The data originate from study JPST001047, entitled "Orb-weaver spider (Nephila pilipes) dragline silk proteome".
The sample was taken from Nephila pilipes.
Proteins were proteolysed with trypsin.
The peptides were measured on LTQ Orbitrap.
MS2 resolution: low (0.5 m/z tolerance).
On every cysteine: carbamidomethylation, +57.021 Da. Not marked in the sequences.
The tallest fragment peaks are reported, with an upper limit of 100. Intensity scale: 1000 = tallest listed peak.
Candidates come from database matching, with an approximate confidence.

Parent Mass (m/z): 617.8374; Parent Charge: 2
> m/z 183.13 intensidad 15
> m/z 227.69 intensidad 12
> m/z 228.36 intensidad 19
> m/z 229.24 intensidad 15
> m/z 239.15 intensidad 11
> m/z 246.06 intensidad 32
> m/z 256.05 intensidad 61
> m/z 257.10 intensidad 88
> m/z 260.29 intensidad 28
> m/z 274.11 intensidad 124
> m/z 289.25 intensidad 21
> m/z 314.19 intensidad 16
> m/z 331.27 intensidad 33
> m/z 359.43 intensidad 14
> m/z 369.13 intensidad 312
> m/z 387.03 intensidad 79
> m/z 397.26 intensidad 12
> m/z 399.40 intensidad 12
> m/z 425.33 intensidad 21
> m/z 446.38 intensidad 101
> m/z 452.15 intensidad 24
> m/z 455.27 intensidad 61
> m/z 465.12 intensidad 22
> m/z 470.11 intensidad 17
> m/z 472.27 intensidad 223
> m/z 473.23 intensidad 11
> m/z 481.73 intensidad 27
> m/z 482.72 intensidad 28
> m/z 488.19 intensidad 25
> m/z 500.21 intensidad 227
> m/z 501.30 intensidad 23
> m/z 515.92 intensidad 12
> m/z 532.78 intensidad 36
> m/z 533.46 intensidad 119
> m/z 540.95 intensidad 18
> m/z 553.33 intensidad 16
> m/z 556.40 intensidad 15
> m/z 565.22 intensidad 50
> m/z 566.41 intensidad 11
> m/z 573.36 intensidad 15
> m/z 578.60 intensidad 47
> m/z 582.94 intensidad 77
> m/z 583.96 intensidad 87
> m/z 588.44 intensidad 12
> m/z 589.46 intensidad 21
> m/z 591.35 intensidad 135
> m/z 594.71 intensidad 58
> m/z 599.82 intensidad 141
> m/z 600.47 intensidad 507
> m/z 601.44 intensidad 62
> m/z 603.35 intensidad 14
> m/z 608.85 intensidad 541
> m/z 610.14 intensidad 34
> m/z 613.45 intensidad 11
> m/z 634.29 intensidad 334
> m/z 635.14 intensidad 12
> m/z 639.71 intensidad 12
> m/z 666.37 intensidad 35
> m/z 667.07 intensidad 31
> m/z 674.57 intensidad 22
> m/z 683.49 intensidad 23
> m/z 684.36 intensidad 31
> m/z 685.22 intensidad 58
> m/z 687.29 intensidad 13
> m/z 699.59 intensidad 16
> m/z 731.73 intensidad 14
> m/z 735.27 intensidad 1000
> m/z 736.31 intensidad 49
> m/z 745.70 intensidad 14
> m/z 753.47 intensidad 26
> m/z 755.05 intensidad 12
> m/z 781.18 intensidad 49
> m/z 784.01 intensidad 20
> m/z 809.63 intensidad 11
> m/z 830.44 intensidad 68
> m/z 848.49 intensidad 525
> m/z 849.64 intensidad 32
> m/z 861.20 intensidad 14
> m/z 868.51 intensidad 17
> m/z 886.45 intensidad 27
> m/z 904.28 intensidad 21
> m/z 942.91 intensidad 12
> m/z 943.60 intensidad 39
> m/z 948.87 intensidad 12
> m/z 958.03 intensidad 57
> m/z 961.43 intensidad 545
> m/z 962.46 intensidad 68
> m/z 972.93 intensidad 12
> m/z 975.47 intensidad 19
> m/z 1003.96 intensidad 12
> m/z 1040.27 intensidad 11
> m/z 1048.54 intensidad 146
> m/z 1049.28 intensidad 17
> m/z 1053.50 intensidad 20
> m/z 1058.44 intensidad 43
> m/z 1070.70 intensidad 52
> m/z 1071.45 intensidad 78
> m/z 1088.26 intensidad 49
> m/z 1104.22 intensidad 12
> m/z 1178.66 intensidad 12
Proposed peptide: WSLLTTSDALK
Certainty: 0.99
Modifications: none; Elemental formula: C56H91N13O18; Calculated mass: 1233.6605 Da; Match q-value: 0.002; Protein match: Uncharacterized protein (AVEN_10361_1, A0A8X6T7G4); Species: Nephila pilipes
Explained peaks: 246.06 = a2, 256.05 = b2-H2O, 257.10 = b2-NH3, 260.29 = y2, 274.11 = b2, 331.27 = y3, 369.13 = b3-H2O, 387.03 = b3, 446.38 = y4, 472.27 = a4, 500.21 = b4, 501.30 = b4 13C, 533.46 = y5, 608.85 = parent-H2O 2+, 634.29 = y6, 635.14 = y6 13C, 684.36 = b6-H2O, 735.27 = y7, 736.31 = y7 13C, 830.44 = y8-H2O, 848.49 = y8, 849.64 = y8 13C, 886.45 = b8-H2O, 904.28 = b8, 943.60 = y9-H2O, 961.43 = y9, 962.46 = y9 13C, 1048.54 = y10